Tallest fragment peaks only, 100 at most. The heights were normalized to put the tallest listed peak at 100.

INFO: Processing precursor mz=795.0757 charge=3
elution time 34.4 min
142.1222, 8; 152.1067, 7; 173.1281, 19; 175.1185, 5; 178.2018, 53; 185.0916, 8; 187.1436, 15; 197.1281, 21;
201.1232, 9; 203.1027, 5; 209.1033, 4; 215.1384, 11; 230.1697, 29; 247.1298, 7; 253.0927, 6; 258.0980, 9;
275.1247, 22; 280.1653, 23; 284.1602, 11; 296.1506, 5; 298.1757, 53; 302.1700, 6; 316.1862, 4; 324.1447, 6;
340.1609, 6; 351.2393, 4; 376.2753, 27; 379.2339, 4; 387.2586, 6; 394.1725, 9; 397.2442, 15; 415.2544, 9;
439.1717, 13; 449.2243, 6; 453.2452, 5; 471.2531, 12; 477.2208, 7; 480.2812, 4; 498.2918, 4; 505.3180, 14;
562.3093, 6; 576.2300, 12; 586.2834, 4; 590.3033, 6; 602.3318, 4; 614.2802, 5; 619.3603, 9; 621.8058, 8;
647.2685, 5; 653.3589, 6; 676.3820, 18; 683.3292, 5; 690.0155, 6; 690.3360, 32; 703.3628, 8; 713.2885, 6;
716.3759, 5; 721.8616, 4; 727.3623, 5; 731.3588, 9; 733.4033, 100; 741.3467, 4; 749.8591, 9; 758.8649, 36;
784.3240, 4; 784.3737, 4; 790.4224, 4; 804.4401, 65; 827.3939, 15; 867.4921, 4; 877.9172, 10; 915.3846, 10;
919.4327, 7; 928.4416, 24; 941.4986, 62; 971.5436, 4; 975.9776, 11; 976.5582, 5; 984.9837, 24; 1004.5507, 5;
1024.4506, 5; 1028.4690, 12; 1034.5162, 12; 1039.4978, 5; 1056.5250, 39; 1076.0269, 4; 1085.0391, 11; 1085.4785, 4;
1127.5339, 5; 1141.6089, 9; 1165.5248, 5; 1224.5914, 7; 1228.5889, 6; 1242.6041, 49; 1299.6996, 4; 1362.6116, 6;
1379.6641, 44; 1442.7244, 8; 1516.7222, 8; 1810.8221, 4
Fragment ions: 173.1281 int TV-CO, 185.0916 int TT-H2O, 187.1436 a2, 197.1281 b2-H2O, 201.1232 int TV, 203.1027 int TT, 209.1033 int HA, 215.1384 b2, 230.1697 whole tag, 247.1298 int HH-CO, 253.0927 int DH, 275.1247 int HH, 284.1602 int TTV-H2O, 296.1506 int HW-CO, 298.1757 b3-H2O, 302.1700 int TTV, 316.1862 b3, 324.1447 int HW, 340.1609 int TTH, 376.2753 y1, 387.2586 a4, 397.2442 b4-H2O, 415.2544 b4, 439.1717 int HWD, 453.2452 int LTTH, 471.2531 y7++, 477.2208 int TTHH, 505.3180 y2, 576.2300 int HHWD, 602.3318 y3-NH3, 619.3603 y3, 621.8058 y9++, 676.3820 y4, 690.0155 y16+++, 690.3360 y10++, 716.3759 y5-NH3, 721.8616 b12++, 733.4033 y5, 749.8591 y11-H2O++, 758.8649 y11++, 804.4401 y6, 827.3939 y12++, 867.4921 b8, 877.9172 y13++, 919.4327 y14-H2O++, 928.4416 y14++, 941.4986 y7, 975.9776 y15-H2O++, 976.5582 a9, 984.9837 y15++, 1004.5507 b9, 1034.5162 y16++, 1039.4978 y8-NH3, 1056.5250 y8, 1076.0269 y17-H2O++, 1085.0391 y17++, 1141.6089 b10, 1224.5914 y9-H2O, 1242.6041 y9, 1379.6641 y10, 1442.7244 b12, 1516.7222 y11
Candidate: LTTVLTTHHHWDHAGGNEK[TMT6plex]
Conf.: 99%
Modifications: a TMT 6/10/11-plex tag on K19
Molecular formula: C102[13C]4H160N31[15N]O31
Explained intensity: 78%
Bond coverage: 17 of 18
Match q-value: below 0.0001
Source protein: Hydroxyacylglutathione hydrolase, mitochondrial (Hagh, Q99KB8)
Position in protein: 96-114
Protein's organism: Mus musculus
Measured neutral mass: 2382.205 Da
Stretches of unproven order: L1-T2

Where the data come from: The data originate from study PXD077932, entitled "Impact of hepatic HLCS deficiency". The sample analysed here came from Mus musculus. Conditions of this sample: run type: fraction series; material: liver; genotype: Hlcs floxed; time: 24 h fasted; tmt mix: eGFP-injected control and iCre-injected Hlcs liver knockout; fraction: 14. Digested with trypsin. The instrument was Orbitrap Fusion Lumos, and the fragmentation method was HCD.